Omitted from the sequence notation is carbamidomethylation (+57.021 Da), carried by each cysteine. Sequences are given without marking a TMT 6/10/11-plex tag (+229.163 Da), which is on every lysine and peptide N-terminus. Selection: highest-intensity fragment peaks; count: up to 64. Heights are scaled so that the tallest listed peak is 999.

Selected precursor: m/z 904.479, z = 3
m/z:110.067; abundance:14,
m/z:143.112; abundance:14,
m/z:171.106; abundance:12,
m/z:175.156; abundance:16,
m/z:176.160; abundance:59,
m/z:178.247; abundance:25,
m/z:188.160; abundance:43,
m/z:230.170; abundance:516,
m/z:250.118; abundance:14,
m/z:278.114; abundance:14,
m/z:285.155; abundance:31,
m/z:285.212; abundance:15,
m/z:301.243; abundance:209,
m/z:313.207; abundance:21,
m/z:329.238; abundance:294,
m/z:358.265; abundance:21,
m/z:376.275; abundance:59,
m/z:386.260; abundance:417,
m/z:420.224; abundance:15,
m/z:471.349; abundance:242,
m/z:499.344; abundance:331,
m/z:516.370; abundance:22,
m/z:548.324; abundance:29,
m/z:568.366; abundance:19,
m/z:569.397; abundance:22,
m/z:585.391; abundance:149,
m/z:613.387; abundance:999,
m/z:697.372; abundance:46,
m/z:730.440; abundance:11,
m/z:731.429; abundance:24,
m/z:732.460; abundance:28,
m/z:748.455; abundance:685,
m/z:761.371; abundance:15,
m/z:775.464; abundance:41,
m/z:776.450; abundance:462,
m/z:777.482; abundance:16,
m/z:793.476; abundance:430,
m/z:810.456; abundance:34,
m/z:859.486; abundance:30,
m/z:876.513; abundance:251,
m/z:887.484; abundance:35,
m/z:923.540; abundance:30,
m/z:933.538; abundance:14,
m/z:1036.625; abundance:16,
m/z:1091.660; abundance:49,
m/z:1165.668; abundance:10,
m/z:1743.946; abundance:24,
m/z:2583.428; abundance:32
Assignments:
  376.275 y_1 +K
  548.324 y_3 +GD
  1091.660 y_5 +WK
  761.371 b_5
  358.265 y_1-H2O
  697.372 b_5-CH4SO
  810.456 b_6-CH4SO
  923.540 b_7-CH4SO
  1036.625 b_8-CH4SO
  1165.668 b_9-CH4SO
  230.170 tag ion
Rank 1: M(+15.99)GPTELLIEM(+15.99)EDWKGDK
Est. probability: 0.90
Formula: C111[13C]12H198N23[15N]3O37S2 | Theoretical neutral mass: 2710.4166 Da | Explained intensity: 14% | Bond coverage: 4 of 16 | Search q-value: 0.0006 | Precursor neutral mass: 2710.415 Da

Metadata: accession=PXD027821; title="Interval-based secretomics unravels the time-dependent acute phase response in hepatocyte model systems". The material is from Homo sapiens. The sample was digested using trypsin. Instrument | Q Exactive.